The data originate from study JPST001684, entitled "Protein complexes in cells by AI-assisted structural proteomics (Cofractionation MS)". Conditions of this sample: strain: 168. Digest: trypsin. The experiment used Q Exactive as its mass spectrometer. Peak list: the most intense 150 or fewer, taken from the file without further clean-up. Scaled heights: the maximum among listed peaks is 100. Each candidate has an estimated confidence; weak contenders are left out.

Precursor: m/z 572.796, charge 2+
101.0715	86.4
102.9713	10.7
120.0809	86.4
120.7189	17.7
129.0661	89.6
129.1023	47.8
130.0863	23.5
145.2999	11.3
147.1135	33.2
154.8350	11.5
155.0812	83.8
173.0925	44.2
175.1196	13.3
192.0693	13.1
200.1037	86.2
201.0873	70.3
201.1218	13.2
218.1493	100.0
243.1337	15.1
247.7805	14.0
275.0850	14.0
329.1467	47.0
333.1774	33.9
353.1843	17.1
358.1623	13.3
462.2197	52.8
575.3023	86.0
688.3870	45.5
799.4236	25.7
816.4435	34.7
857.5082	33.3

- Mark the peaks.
  147.1135  y1
218.1493  y2
333.1774  y3
462.2197  y4
575.3023  y5
688.3870  y6
816.4435  y7
129.0661  b2
200.1037  b3
329.1467  b4
129.1023  y1-H2O
130.0863  y1-NH3
201.1218  y2-NH3
799.4236  y7-NH3
101.0715  a2
173.0925  int. AE-CO
201.0873  int. AE
243.1337  int. LE
358.1623  int. LED

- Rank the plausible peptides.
  GAAEQILEDAK
Estimated confidence: very high
Other contenders: -

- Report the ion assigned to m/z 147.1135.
  m/z 147.1135 corresponds to y1, i.e. the last residue (K), charge 1+.